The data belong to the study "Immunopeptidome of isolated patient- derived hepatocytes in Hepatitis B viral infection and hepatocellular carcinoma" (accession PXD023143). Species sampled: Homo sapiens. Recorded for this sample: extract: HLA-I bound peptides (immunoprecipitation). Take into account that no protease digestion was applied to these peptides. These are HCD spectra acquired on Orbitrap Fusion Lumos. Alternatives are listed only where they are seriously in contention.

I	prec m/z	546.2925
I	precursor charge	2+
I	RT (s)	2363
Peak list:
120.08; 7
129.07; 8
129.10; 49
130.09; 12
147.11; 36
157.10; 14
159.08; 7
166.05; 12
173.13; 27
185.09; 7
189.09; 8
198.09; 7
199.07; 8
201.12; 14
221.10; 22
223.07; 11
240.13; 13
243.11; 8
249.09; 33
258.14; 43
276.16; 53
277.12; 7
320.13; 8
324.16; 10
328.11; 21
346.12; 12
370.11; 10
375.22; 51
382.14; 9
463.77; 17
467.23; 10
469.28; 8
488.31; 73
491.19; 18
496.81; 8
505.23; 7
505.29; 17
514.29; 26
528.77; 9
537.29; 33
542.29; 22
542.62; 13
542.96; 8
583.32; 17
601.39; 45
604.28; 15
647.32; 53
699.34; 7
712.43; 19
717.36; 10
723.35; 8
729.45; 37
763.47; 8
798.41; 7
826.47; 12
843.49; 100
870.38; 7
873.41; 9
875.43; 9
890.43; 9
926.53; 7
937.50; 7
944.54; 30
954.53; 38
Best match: M[Oxidation]TNQILVEK [99%]
Modifications: oxidation on M1
Formula: C46H82N12O16S
Calculated mass: 1090.5692 Da
Mass error: +1.1 ppm
Share of listed intensity explained: 62%
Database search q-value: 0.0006
Protein match: Carbamoyl-phosphate synthase [ammonia], mitochondrial (CPS1, P31327)
Location: 616-624
Measured neutral mass: 1090.570 Da
Order not shown by the fragments: none
Annotated peaks: 147.11 y1; 276.16 y2; 375.22 y3; 488.31 y4; 601.39 y5; 729.45 y6; 843.49 y7; 944.54 y8; 249.09 b2; 491.19 b4; 604.28 b5; 717.36 b6; 129.10 y1-H2O; 130.09 y1-NH3; 258.14 y2-H2O; 712.43 y6-NH3; 826.47 y7-NH3; 926.53 y8-H2O; 463.77 y8-H2O++; 185.09 b2-CH4SO; 699.34 b6-H2O; 798.41 b7-H2O; 221.10 a2; 514.29 precursor-CH4SO++; 537.29 precursor-H2O++; 243.11 internal NQ; 469.28 internal NQIL